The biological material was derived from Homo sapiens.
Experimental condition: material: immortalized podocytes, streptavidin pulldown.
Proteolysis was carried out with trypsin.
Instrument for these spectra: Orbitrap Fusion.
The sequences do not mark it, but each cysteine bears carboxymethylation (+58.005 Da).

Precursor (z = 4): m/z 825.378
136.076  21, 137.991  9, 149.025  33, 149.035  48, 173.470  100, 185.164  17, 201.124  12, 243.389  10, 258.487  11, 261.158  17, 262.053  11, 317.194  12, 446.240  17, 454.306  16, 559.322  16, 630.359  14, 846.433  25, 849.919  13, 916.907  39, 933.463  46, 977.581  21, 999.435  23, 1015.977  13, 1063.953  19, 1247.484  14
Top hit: AKVDEFPLCGHM(ox)VSDEYEQLSSEALEAAR
P(correct): 0.90
Alternative assignments: n/a
Modified residues: oxidation on M12
Molecular formula: C140H216N36O52S2
Monoisotopic mass: 3297.4806 Da
Explained intensity: 33%
Bonds covered: 7 of 28
Source protein: Large ribosomal subunit protein uL16 (RPL10, P27635)
Species: Homo sapiens
Measured neutral mass: 3297.483 Da
Identified fragments:
136.076  21 imm(Y), 137.991  9 ?, 149.025  33 ?, 149.035  48 ?, 173.470  100 ?, 185.164  17 ?, 201.124  12 ?, 243.389  10 ?, 258.487  11 ?, 261.158  17 ?, 262.053  11 ?, 317.194  12 y3, 446.240  17 y4, 454.306  16 ?, 559.322  16 y5, 630.359  14 y6, 846.433  25 y8, 849.919  13 ?, 916.907  39 b16 2+, 933.463  46 y9, 977.581  21 ?, 999.435  23 ?, 1015.977  13 ?, 1063.953  19 ?, 1247.484  14 ?